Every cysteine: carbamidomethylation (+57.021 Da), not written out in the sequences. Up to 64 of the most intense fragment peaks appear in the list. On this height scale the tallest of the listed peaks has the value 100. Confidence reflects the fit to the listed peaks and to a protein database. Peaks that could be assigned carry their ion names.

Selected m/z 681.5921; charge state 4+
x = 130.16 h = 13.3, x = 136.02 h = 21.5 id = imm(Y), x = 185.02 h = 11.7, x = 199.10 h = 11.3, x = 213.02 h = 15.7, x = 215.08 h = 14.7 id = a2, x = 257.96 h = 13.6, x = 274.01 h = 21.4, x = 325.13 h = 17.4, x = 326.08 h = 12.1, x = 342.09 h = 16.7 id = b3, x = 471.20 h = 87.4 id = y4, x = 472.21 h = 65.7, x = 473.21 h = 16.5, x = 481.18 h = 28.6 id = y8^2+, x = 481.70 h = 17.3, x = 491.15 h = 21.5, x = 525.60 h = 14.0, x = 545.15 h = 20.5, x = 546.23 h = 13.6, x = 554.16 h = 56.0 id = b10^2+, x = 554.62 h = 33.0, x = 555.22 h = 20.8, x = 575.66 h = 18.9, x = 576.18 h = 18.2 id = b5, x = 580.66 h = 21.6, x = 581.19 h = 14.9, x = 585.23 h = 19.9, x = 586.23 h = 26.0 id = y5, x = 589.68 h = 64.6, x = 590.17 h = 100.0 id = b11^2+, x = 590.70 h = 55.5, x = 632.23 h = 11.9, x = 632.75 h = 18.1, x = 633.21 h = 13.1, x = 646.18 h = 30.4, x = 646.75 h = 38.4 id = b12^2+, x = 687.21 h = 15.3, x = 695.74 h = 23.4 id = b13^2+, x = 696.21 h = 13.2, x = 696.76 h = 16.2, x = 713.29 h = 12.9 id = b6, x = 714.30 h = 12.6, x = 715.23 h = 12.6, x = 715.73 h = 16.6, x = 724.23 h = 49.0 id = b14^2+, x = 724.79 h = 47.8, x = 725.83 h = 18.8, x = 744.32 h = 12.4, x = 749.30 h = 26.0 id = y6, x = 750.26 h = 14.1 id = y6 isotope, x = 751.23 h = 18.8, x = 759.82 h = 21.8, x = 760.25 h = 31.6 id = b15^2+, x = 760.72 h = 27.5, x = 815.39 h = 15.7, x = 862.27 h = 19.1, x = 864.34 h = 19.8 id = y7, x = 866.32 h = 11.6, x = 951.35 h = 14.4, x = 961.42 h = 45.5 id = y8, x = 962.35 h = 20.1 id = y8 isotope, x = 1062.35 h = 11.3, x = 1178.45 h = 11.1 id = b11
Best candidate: ELVAYHEAGHALVGALMPDYDPVQK
Match probability: 0.99
Mods: none; Cleavages seen: 14 of 24; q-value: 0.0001; Precursor neutral mass: 2722.339 Da; Order not fixed by the main ion series: E1-V3, A4-Y5, E7-H10, L16-M17, P22-K25

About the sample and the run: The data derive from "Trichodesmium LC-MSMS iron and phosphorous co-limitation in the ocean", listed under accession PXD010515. The sample analysed here came from Trichodesmium erythraeum IMS101. Sample conditions: strain: IMS101. For digestion, trypsin was used. MS/MS acquired on Orbitrap Fusion. Expect fragment mass errors of up to 0.5 m/z.